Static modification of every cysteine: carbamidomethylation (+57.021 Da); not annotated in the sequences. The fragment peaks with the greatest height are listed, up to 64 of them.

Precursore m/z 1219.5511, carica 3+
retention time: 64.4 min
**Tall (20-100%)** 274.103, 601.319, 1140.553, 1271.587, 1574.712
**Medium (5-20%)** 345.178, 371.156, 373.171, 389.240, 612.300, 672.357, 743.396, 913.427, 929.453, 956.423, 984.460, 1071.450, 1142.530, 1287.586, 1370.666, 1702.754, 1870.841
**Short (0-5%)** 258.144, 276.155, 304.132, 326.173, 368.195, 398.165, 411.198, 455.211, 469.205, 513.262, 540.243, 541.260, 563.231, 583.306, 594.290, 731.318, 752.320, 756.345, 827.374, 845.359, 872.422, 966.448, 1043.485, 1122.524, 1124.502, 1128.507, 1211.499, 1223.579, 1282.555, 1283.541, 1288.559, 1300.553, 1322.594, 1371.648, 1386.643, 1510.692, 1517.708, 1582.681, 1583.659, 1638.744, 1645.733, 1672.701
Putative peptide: SDAVPTGDGLAGSAEDASAGGPAGAGM(+15.99)VMPNGEAAPDLEK
Assignment confidence: moderate
Alternatives: SDAVPTGDGLAGSAEDASAGGPAGAGMVM(+15.99)PNGEAAPDLEK - very weak
Positional isomers that this scan does not fully resolve.
Source protein: Uncharacterized protein (SMACR_08579, A0A8S8ZXX0)
Protein positions: 152-191
Neutral mass: 3655.631 Da
What each peak is (best match): 258.144 y2-H2O, 274.103 b3, 276.155 y2, 304.132 int(GM(+15.99)V), 345.178 a4, 371.156 int(PTGD), 373.171 b4, 389.240 y3, 398.165 int(PNGE), 455.211 int(PDLE), 469.205 int(PNGEA), 540.243 int(PNGEAA), 541.260 int(PTGDGL), 583.306 y5-H2O, 601.319 y5, 672.357 y6, 743.396 y7, 872.422 y8, 913.427 b10, 929.453 y9, 966.448 b11-H2O, 984.460 b11, 1043.485 y10, 1122.524 y11-H2O, 1128.507 b13, 1140.553 y11, 1271.587 y12, 1370.666 y13, 1517.708 y14, 1574.712 y15, 1583.659 b18-H2O, 1645.733 y16, 1672.701 b19, 1702.754 y17, 1870.841 y19

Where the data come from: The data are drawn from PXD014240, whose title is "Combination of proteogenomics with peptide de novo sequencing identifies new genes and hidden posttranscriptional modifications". The sample under study is from Sordaria macrospora. Experimental condition: strain: R19027 (wild type); genotype: wild type; genome: PRJNA391581; material: mycelium; time: 7 days; medium: BMM liquid medium; method: trypsin digestion, pH 8. Enzymatic digestion was performed using trypsin.